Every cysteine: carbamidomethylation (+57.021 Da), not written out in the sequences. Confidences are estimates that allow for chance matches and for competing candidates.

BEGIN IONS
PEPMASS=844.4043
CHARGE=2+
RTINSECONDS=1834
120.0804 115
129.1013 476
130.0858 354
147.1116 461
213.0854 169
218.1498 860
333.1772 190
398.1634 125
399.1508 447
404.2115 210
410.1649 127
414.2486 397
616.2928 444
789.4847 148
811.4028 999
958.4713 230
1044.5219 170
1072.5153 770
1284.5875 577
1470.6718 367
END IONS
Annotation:
| m/z | ion |
|---|---|
| 147.1116 | y1 +K |
| 218.1498 | y2 +A |
| 333.1772 | y3 +D |
| 404.2115 | y4 +A |
| 616.2928 | y6 +PD |
| 414.2486 | b4 |
| 811.4028 | b8 |
| 958.4713 | b9 +F |
| 1072.5153 | b10 +N |
| 1284.5875 | b12 +PD |
| 1470.6718 | b14 +AD |
| 129.1013 | y1-H2O |
| 130.0858 | y1-NH3 |
| 1044.5219 | a10 |
| 213.0854 | PD internal |
| 398.1634 | PAND internal |
| 399.1508 | PDAD internal |
| 120.0804 | immonium F |
Best hit: GTVRPANDFNPDADAK
Match confidence: 0.99
Modifications: none | Elemental formula: C71H110N22O26 | Calculated mass: 1686.7962 Da | Precursor error: -1.3 ppm | Intensity explained: 96% | Backbone bonds with an ion: 8 of 15 | Observed mass: 1686.794 Da

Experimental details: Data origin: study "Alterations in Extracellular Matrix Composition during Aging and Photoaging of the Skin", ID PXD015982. The material is from Homo sapiens. Cryo-milled skin was extracted step-wise into a cellular fraction (NaCl/CHAPS), a soluble ECM fraction (chaotrope) and an insoluble ECM fraction (CNBr digest). Each fraction was digested by FASP with trypsin and analysed by nanoLC C18 120-min gradient on an LTQ Orbitrap Velos with top-20 CID. Recorded for this sample: material: skin, forearm (sun-exposed); extract: cellular fraction (NaCl/CHAPS). Proteins were subjected to digestion with trypsin. Measured on LTQ Orbitrap Velos.